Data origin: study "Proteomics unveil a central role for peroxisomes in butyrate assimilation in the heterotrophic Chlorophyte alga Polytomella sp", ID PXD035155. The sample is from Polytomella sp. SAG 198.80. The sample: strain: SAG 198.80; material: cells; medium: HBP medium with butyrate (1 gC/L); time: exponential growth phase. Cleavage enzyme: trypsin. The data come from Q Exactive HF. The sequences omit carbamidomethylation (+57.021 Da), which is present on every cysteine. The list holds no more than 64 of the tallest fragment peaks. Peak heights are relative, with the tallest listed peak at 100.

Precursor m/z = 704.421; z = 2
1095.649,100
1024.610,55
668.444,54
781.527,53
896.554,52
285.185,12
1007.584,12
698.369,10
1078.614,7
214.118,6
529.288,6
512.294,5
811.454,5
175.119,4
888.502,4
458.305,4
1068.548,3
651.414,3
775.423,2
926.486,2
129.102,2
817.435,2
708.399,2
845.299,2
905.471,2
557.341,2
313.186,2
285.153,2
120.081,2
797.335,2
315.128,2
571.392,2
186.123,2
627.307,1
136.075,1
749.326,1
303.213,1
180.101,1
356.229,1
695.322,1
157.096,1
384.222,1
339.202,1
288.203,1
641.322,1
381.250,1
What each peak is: 175.119 = y1, 288.203 = y2, 458.305 = y4, 571.392 = y5, 668.444 = y6, 781.527 = y7, 896.554 = y8, 1024.610 = y9, 1095.649 = y10, 157.096 = b2, 214.118 = b3, 313.186 = b4, 384.222 = b5, 627.307 = b7, 651.414 = y6-NH3, 1007.584 = y9-NH3, 1078.614 = y10-NH3, 129.102 = a2, 186.123 = a3, 356.229 = a5, 285.153 = internal GGVA, 315.128 = internal AQD, 381.250 = internal LPIG
Sequence: VGGVAQDLPIGLLR (high, 99%)
Elemental formula: C63H110N18O18
Theoretical neutral mass: 1406.8245 Da
Explained intensity: 84%
Bond coverage: 11 of 13
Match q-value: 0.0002